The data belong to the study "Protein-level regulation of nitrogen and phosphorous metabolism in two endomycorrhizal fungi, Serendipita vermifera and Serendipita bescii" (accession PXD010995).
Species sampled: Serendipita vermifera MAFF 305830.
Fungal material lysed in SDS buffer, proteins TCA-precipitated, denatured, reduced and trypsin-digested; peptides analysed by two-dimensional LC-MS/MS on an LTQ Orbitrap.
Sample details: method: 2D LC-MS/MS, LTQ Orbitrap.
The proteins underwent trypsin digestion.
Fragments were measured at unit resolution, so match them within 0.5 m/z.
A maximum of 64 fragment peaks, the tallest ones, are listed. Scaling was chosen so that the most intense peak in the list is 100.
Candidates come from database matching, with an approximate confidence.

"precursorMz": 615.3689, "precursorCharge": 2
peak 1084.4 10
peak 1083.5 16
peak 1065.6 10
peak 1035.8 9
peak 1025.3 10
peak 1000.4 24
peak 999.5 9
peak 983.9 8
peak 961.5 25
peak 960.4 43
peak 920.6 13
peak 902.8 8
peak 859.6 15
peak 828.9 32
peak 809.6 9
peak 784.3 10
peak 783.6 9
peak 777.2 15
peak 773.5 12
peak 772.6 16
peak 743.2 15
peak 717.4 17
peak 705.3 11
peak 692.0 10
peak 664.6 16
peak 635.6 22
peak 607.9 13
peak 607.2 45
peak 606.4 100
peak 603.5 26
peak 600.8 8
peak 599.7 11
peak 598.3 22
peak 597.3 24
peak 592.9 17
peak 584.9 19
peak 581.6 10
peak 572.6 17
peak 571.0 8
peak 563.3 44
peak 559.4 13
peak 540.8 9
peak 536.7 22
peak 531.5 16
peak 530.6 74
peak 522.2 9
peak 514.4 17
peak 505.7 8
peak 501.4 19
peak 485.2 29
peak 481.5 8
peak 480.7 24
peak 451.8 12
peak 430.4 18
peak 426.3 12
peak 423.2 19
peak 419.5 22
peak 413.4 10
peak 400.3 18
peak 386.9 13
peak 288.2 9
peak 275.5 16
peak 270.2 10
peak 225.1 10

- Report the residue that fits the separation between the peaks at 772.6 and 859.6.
  A gap of 87.0 fits serine (S), residue mass 87.0.

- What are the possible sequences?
  GIVTSHVLLYK
Reliability: 99%

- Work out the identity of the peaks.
  270.2 = b3 | 386.9 = y6^2+ | 423.2 = y3 | 430.4 = y7^2+ or a5 | 530.6 = y9^2+ | 606.4 = precursor-H2O^2+ | 635.6 = y5 | 772.6 = y6 | 859.6 = y7 | 920.6 = b9 | 960.4 = y8 | 961.5 = y8 isotope | 1065.6 = b10-H2O | 1083.5 = b10 | 1084.4 = b10 isotope

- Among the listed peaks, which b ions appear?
  b3, b9 and b10.

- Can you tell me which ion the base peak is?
  Ion: precursor-H2O^2+. m/z: 606.4. Corresponds to the whole peptide after loss of water.

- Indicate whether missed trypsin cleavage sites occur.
  Zero missed sites.

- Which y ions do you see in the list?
  y3, y5, y6, y7, y8 and y9.